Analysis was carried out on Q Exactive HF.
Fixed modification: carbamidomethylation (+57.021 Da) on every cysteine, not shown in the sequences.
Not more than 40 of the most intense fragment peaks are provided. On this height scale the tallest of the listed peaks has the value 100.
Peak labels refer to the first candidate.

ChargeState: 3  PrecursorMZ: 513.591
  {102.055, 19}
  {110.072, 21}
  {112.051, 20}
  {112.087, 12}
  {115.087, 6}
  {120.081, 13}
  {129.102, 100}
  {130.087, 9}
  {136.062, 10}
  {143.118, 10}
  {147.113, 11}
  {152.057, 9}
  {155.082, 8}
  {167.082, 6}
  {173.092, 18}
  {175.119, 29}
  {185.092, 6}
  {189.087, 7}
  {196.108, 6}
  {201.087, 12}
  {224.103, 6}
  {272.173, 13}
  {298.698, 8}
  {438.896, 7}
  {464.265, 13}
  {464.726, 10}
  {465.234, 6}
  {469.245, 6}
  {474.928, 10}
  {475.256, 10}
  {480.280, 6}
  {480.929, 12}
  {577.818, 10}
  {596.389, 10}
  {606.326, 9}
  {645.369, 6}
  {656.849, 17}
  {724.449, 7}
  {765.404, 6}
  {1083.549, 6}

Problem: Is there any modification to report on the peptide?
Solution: Yes, record phosphorylation on T9.

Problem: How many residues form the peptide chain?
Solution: It contains 13 residues.

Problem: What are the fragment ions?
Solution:
- 102.055: Imm-E
- 112.087: Imm-R-NH3
- 175.119: y1
- 298.698: y5-H3PO4(2+)
- 464.726: b9-H3PO4(2+)
- 465.234: b9-H3PO4(2+) M+1
- 480.929: p-H3PO4(3+)
- 596.389: y5-H3PO4
- 606.326: y11-H3PO4(2+)
- 656.849: y12-H3PO4(2+)
- 724.449: y7-H3PO4
- 765.404: y6
- 1083.549: y10-H3PO4

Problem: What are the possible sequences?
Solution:
1. KTKDDEGAT[Phospho]PIKR (prob. 0.99)

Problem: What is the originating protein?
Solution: Ubiquitin carboxyl-terminal hydrolase 34 (USP34, Q70CQ2), residues 3342 to 3354.

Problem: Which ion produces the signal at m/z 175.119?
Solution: The peak at m/z 175.119 is the ion y1, which here means the last residue (R), charge 1+.

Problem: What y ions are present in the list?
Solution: y1 and y6.